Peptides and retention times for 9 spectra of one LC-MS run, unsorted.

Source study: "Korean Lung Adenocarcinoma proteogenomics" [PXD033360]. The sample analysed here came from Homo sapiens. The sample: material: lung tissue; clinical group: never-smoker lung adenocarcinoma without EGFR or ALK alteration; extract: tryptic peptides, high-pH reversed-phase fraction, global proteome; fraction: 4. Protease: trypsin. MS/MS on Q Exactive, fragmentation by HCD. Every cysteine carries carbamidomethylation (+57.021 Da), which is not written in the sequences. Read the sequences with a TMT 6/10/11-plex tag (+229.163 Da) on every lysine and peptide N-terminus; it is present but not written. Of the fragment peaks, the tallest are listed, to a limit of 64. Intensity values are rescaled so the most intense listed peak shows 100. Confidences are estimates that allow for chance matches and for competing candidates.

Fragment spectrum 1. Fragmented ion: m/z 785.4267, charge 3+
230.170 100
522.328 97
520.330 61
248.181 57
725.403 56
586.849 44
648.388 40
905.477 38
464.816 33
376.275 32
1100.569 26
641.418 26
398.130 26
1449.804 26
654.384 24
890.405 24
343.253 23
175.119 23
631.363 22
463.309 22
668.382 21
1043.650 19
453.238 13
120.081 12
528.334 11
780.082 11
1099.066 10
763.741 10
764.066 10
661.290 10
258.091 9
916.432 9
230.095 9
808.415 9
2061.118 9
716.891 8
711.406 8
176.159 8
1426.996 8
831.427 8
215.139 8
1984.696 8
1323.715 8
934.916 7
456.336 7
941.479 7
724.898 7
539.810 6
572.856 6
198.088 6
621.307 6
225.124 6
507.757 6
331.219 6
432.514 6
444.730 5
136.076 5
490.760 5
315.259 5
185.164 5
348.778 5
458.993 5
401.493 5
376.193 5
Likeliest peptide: LIKDDEYNPCQGSK, probability 99%
Explained peaks:
m/z 230.17: tag ion
m/z 522.33: b5²⁺
m/z 520.33: y3
m/z 725.40: b8²⁺
m/z 586.85: b6²⁺
m/z 648.39: y4
m/z 905.48: y6
m/z 464.82: b4²⁺
m/z 376.28: y1
m/z 1449.80: b8
m/z 343.25: b1
m/z 631.36: y4-NH3
m/z 463.31: y2
m/z 668.38: b7²⁺
m/z 1043.65: b5
m/z 453.24: y6²⁺
m/z 258.09: int PC
m/z 230.10: int PC-CO
m/z 808.42: y5
m/z 716.89: b8-NH3²⁺
m/z 456.34: b2
m/z 444.73: y6-NH3²⁺
m/z 136.08: Y immonium
m/z 315.26: a1
Elution time: 118.6 minutes

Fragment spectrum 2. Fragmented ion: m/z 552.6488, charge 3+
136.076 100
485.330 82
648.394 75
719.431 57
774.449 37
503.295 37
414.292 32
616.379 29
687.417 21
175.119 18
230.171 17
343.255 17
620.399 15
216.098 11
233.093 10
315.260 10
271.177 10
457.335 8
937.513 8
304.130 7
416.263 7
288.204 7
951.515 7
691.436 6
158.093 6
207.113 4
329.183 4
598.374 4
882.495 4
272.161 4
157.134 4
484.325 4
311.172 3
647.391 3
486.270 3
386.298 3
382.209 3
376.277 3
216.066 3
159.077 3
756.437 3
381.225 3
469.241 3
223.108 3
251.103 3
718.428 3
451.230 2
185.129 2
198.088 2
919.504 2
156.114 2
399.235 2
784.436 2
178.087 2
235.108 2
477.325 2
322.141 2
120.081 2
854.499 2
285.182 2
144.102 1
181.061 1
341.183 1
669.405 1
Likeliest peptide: IAAYAYSALSQIR, probability 99%
Explained peaks:
m/z 136.08: Y immonium
m/z 485.33: b3
m/z 648.39: b4
m/z 719.43: b5
m/z 774.45: y7
m/z 503.30: y4
m/z 414.29: b2
m/z 616.38: y5
m/z 687.42: y6
m/z 175.12: y1
m/z 230.17: tag ion
m/z 343.26: b1
m/z 620.40: a4
m/z 216.10: int SQ
m/z 233.09: int YS-H2O
m/z 315.26: a1
m/z 271.18: y2-NH3
m/z 457.34: a3
m/z 937.51: y8
m/z 304.13: int AYS-H2O
m/z 416.26: y3
m/z 288.20: y2
m/z 951.52: b7-H2O
m/z 691.44: a5
m/z 158.09: y1-NH3
m/z 207.11: int AY-CO
m/z 329.18: int LSQ
m/z 598.37: y5-H2O
m/z 882.50: b6
m/z 272.16: int SAL
m/z 157.13: int AL-CO
m/z 311.17: int LSQ-H2O
m/z 486.27: y4-NH3
m/z 386.30: a2
m/z 159.08: int SA
m/z 756.44: y7-H2O
m/z 223.11: int YS-CO
m/z 251.10: int YS
m/z 185.13: int AL
m/z 198.09: int SQ-H2O
m/z 919.50: y8-H2O
m/z 399.24: y3-NH3
m/z 235.11: int AY
m/z 322.14: int AYS
m/z 854.50: a6
m/z 669.41: y6-H2O
Elution time: 167.3 minutes

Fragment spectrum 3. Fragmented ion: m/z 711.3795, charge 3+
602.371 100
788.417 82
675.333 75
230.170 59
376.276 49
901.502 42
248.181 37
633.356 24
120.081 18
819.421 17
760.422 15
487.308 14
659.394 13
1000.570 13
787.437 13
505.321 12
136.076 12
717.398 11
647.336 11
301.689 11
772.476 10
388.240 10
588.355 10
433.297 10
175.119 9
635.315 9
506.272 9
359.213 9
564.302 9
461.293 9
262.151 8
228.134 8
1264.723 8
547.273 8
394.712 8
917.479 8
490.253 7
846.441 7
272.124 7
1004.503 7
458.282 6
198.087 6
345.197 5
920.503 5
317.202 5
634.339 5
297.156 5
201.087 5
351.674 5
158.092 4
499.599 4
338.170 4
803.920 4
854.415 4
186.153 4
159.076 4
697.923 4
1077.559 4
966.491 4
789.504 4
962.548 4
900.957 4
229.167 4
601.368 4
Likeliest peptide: EMGQLIVQSAEDPEK, probability 99%
Explained peaks:
m/z 602.37: y3
m/z 788.42: b5
m/z 675.33: b4
m/z 230.17: tag ion
m/z 376.28: y1
m/z 901.50: b6
m/z 760.42: a5
m/z 487.31: y2-H2O
m/z 1000.57: b7
m/z 505.32: y2
m/z 717.40: y4
m/z 647.34: a4
m/z 301.69: y3²⁺
m/z 359.21: b1
m/z 228.13: int VQ
m/z 547.27: b3
m/z 917.48: y6
m/z 490.25: b2
m/z 846.44: y5
m/z 1004.50: y7
m/z 201.09: int AE
m/z 159.08: int SA
Elution time: 148.5 minutes

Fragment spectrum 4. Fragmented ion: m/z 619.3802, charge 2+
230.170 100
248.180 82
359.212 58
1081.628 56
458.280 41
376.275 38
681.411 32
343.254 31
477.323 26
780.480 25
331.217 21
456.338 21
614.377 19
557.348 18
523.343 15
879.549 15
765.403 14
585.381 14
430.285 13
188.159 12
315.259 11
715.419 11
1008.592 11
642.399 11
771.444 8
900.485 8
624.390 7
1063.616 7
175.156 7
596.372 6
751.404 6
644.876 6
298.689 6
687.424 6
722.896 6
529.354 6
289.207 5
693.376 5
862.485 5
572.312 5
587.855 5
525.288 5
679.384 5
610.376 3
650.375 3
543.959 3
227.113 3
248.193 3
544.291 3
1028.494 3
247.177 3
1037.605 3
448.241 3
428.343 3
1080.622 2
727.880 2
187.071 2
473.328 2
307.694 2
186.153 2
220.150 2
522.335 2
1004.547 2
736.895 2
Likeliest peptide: EVVGTFK, probability 99%
Explained peaks:
m/z 230.17: tag ion
m/z 359.21: b1
m/z 458.28: b2
m/z 376.28: y1
m/z 681.41: y4
m/z 780.48: y5
m/z 331.22: a1
m/z 557.35: b3
m/z 523.34: y2
m/z 879.55: y6
m/z 430.29: a2
m/z 715.42: b5
m/z 624.39: y3
m/z 687.42: a5
m/z 529.35: a3
m/z 862.49: b6
m/z 610.38: parent-H2O²⁺
Elution time: 122.0 minutes

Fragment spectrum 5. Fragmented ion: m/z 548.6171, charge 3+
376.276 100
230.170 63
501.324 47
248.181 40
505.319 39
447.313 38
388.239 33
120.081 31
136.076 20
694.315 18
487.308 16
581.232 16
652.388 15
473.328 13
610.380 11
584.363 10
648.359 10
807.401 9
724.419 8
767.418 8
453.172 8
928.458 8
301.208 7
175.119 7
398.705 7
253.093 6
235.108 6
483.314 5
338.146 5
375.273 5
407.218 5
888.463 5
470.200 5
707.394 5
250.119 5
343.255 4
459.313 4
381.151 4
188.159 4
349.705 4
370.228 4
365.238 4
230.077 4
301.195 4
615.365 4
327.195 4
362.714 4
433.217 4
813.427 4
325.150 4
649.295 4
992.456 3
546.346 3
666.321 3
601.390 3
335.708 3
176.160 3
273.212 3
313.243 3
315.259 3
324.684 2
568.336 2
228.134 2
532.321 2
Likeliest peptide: ASLM[Oxidation]NDDFEK, probability 99%
Explained peaks:
m/z 376.28: y1
m/z 230.17: tag ion
m/z 501.32: b3
m/z 505.32: y2
m/z 388.24: b2
m/z 120.08: F immonium
m/z 487.31: y2-H2O
m/z 652.39: y3
m/z 473.33: a3
m/z 584.36: b4-CH4SO
m/z 648.36: b4
m/z 767.42: y4
m/z 928.46: b7-CH4SO
m/z 301.21: b1
m/z 483.31: b3-H2O
m/z 370.23: b2-H2O
m/z 230.08: int ND
m/z 813.43: b6-CH4SO
m/z 992.46: b7
m/z 273.21: a1
Elution time: 120.5 minutes

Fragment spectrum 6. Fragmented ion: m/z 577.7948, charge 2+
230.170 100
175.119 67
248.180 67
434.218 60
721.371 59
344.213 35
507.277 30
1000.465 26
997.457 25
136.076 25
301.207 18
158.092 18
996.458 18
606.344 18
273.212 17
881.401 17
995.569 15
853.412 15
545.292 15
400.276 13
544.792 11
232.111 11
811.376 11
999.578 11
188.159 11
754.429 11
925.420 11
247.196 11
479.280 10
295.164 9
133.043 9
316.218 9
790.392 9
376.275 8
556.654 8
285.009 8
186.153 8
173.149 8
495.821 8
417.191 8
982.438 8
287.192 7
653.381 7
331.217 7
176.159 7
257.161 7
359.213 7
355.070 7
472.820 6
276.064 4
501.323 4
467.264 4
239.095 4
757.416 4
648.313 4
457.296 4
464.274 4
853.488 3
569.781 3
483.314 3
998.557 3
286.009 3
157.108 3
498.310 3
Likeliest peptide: NYVDCVR, probability 99%
Explained peaks:
m/z 230.17: tag ion
m/z 175.12: y1
m/z 434.22: y3
m/z 721.37: b4
m/z 344.21: b1
m/z 507.28: b2
m/z 136.08: Y immonium
m/z 158.09: y1-NH3
m/z 606.34: b3
m/z 881.40: b5
m/z 853.41: a5
m/z 811.38: y6
m/z 479.28: a2
m/z 133.04: C(cam) immonium
m/z 316.22: a1
m/z 417.19: y3-NH3
m/z 257.16: y2-NH3
m/z 648.31: y5
m/z 157.11: y1-H2O
Elution time: 94.7 minutes

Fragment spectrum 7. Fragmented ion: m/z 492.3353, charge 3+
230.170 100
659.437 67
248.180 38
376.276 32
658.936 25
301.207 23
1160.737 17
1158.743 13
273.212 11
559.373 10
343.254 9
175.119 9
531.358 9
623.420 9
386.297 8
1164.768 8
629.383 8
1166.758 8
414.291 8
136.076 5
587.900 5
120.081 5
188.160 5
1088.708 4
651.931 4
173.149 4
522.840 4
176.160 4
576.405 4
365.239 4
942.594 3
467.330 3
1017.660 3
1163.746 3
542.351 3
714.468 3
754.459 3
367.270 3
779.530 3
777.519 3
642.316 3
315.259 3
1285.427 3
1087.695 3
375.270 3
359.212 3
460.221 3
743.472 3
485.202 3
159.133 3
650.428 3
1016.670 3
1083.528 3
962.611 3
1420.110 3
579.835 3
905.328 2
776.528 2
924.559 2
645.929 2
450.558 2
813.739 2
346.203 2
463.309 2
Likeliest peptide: AIQSLKK, probability 98%
Explained peaks:
m/z 230.17: tag ion
m/z 376.28: y1
m/z 301.21: b1
m/z 273.21: a1
m/z 531.36: y5²⁺
m/z 386.30: a2
m/z 629.38: b4
m/z 414.29: b2
m/z 587.90: y6²⁺
m/z 522.84: y5-NH3²⁺
m/z 467.33: y4²⁺
m/z 542.35: b3
m/z 367.27: y2²⁺
Elution time: 104.3 minutes

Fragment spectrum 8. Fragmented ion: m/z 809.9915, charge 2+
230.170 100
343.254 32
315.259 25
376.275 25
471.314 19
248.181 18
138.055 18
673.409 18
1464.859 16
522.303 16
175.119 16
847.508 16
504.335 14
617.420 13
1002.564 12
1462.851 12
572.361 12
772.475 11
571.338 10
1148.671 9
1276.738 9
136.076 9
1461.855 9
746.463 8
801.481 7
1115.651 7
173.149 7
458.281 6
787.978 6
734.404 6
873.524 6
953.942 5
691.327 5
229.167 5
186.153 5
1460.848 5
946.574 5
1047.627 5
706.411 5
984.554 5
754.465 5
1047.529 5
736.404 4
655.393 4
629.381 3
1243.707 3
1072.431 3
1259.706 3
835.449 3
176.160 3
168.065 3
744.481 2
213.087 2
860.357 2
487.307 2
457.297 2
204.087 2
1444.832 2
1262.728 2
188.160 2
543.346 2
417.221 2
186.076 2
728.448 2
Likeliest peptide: IQTTVTELQK, probability 99%
Explained peaks:
m/z 230.17: tag ion
m/z 343.25: b1
m/z 315.26: a1
m/z 376.28: y1
m/z 471.31: b2
m/z 673.41: b4
m/z 847.51: y5
m/z 504.34: y2
m/z 617.42: y3
m/z 1002.56: b7
m/z 572.36: b3
m/z 772.48: b5
m/z 1148.67: y8
m/z 1276.74: y9
m/z 746.46: y4
m/z 801.48: parent-NH3²⁺
m/z 1115.65: b8
m/z 873.52: b6
m/z 946.57: y6
m/z 1047.63: y7
m/z 984.55: b7-H2O
m/z 754.47: b5-H2O
m/z 655.39: b4-H2O
m/z 1243.71: b9
m/z 1259.71: y9-NH3
m/z 744.48: a5
m/z 487.31: y2-NH3
m/z 728.45: y4-H2O
Elution time: 133.1 minutes

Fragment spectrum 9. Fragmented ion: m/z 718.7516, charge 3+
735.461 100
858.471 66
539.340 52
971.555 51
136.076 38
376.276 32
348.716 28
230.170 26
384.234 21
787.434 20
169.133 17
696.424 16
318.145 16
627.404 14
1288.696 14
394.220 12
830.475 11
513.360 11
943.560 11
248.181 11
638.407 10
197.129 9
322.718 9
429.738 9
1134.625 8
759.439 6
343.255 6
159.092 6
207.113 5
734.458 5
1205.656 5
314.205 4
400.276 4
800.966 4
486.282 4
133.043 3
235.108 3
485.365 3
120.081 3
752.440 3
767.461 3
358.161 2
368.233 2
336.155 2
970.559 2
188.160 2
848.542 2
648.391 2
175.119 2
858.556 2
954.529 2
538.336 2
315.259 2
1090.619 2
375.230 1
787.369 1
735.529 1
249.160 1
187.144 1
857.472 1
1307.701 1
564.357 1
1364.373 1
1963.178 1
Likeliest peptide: LGLNCAIYATIPVYK, probability 99%
Explained peaks:
m/z 735.46: y4
m/z 858.47: b6
m/z 539.34: y2
m/z 971.56: b7
m/z 136.08: Y immonium
m/z 376.28: y1
m/z 230.17: tag ion
m/z 787.43: b5
m/z 169.13: int PV-CO
m/z 318.15: int YAT-H2O
m/z 627.40: b4
m/z 1288.70: b10-H2O
m/z 830.48: a6
m/z 513.36: b3
m/z 943.56: a7
m/z 638.41: y3
m/z 197.13: int PV
m/z 1134.63: b8
m/z 759.44: a5
m/z 343.26: b1
m/z 207.11: int YA-CO
m/z 1205.66: b9
m/z 400.28: b2
m/z 133.04: C(cam) immonium
m/z 235.11: int YA
m/z 485.37: a3
m/z 368.23: y4²⁺
m/z 336.16: int YAT
m/z 848.54: y5
m/z 954.53: b7-NH3
m/z 315.26: a1
Elution time: 168.2 minutes